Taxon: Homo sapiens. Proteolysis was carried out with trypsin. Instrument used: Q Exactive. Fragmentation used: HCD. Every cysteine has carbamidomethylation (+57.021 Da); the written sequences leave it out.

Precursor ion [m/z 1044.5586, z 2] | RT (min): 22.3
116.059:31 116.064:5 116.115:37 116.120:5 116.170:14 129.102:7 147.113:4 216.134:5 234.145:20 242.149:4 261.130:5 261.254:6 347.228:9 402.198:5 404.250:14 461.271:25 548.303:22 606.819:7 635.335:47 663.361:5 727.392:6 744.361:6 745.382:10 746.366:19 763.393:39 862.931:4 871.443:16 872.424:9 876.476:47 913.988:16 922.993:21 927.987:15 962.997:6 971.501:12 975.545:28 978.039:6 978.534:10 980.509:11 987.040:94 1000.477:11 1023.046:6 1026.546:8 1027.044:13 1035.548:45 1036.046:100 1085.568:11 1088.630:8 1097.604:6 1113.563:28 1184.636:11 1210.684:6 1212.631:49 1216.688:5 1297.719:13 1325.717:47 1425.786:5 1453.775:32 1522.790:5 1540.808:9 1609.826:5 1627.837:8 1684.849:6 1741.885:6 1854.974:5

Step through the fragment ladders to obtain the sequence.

The precursor m/z of 1044.5586 at charge 2+ translates to a neutral mass of 2087.103 Da.

From a start of water plus a proton (19.018), the y ions read from the C-terminal end:
y1 147.113: +128.095 = K
y2 234.145: +87.032 = S
y3 347.228: +113.083 = L/I
y4 404.250: +57.022 = G
y5 461.271: +57.021 = G
y6 548.303: +87.032 = S
y7 635.335: +87.032 = S
y8 763.393: +128.058 = Q
y9 876.476: +113.083 = L/I
y10 975.545: +99.069 = V
y11 1088.630: +113.085 = L/I
y12 1216.688: +128.058 = Q
MH+ - last y ion: 871.42 = residues not identified by this step

b series, reading in from the N-terminus, initial value a proton (1.007):
b(n) 402.198: +401.191 = residues not identified by this step
b(n) 744.361: +342.163 = a gap consistent with R + W
b(n) 872.424: +128.063 = Q
b(n) 1000.477: +128.053 = Q
b(n) 1113.563: +113.086 = L/I
b(n) 1212.631: +99.068 = V
b(n) 1325.717: +113.086 = L/I
b(n) 1453.775: +128.058 = Q
b(n) 1540.808: +87.033 = S
b(n) 1627.837: +87.029 = S
b(n) 1684.849: +57.012 = G
b(n) 1741.885: +57.036 = G
b(n) 1854.974: +113.089 = L/I
From the last b ion to the whole peptide (MH+, less water): 215.13 = a gap consistent with K + S

Partial sequence: <401.191><342.163>QQLVLQSSGGLSK. L = Leu or Ile.

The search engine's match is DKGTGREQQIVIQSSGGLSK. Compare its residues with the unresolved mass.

401.191: DKGT, 401.191 by calculation
342.163: GRE, 342.165 by calculation
Peptide mass: 2087.097 Da (calculated).

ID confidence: very high
Peak assignments: y1-H2O 129.102, y1 147.113, a2 216.134, y2 234.145, int. QI 242.149, y3 347.228, b4 402.198, y4 404.250, y5 461.271, y6 548.303, b11++ 606.819, y7 635.335, b12++ 663.361, b13++ 727.392, b7 744.361, y8-H2O 745.382, y8-NH3 746.366, y8 763.393, b17-NH3++ 862.931, b17++ 871.443, b8 872.424, y9 876.476, y18-H2O++ 913.988, y18++ 922.993, b18++ 927.987, b19-NH3++ 962.997, b19++ 971.501, y10 975.545, y19-H2O++ 978.039, y19-NH3++ 978.534, y19++ 987.040, b9 1000.477, precursor-H2O++ 1035.548, precursor-NH3++ 1036.046, a10 1085.568, y11 1088.630, b10 1113.563, a11 1184.636, b11 1212.631, y12 1216.688, a12 1297.719, b12 1325.717, a13 1425.786, b13 1453.775, b14-H2O 1522.790, b14 1540.808, b15-H2O 1609.826, b15 1627.837, b16 1684.849, b17 1741.885, b18 1854.974